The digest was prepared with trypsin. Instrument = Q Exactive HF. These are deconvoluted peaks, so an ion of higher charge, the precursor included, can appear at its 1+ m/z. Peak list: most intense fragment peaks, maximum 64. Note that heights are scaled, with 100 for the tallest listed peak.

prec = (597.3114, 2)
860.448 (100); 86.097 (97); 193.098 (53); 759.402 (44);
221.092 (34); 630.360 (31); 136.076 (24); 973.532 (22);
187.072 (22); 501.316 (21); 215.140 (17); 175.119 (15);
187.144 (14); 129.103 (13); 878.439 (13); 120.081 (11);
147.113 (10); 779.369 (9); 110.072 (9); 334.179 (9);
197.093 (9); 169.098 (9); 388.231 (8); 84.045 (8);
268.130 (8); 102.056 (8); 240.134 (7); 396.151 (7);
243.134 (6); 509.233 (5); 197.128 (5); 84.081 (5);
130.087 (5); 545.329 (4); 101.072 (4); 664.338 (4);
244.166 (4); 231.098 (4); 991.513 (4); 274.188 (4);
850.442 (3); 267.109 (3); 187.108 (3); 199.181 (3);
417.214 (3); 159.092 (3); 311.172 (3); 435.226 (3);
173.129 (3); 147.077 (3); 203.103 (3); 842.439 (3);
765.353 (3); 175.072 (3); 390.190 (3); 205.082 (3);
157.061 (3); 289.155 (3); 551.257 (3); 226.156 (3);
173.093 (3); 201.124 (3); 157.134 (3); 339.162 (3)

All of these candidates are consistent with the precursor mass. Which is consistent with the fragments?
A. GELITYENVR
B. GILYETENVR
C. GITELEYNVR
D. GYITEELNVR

It is D, GYITEELNVR. Compare the matched b and y ions: 4 for A, 3 for B, 3 for C and 11 for D.

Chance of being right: 99%
Peak labels: 860.448 y7; 86.097 immonium L/I; 193.098 a2; 759.402 y6; 221.092 b2; 630.360 y5; 136.076 immonium Y; 973.532 y8; 501.316 y4; 215.140 internal IT; 175.119 y1; 187.144 internal IT-CO; 334.179 b3; 388.231 y3; 84.045 immonium E-H2O; 102.056 immonium E; 243.134 internal EL; 197.128 internal IT-H2O; 231.098 internal TE; 274.188 y2; 417.214 b4-H2O; 435.226 b4; 203.103 internal TE-CO; 842.439 y7-H2O